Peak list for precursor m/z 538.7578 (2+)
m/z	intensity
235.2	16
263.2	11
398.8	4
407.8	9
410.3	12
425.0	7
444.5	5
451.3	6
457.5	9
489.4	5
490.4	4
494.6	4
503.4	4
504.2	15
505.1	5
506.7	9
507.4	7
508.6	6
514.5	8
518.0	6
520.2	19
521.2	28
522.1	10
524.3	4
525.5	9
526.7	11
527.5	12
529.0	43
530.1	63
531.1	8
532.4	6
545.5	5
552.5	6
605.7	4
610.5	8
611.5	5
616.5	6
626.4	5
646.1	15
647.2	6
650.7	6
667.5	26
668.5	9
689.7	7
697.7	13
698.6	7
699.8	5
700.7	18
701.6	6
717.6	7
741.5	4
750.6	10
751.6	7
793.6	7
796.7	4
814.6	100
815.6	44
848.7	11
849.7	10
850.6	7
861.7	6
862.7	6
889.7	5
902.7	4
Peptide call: YVM(ox)DTYLR 0.99
Mods: oxidation on M3
Mass error: +0.2 ppm
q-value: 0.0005
Order not shown by the fragments: Y6-R8
Labelled peaks: 235.2 -> a2, 263.2 -> b2, 407.8 -> y6^2+, 410.3 -> b3, 451.3 -> y3, 457.5 -> y7^2+, 507.4 -> b4-H2O, 530.1 -> prec-H2O^2+, 552.5 -> y4, 626.4 -> b5, 667.5 -> y5, 668.5 -> y5 M+1, 814.6 -> y6, 815.6 -> y6 M+1

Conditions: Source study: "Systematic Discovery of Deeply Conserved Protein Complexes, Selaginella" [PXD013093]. Organism: Selaginella moellendorffii. Recorded for this sample: run type: fraction series; material: green tissue; extract: native protein extract, size exclusion chromatography; fraction: SEC fraction 23. The proteins had been digested by trypsin. Mass spectrometer: Orbitrap Fusion Lumos. MS2 resolution: low (0.5 m/z tolerance).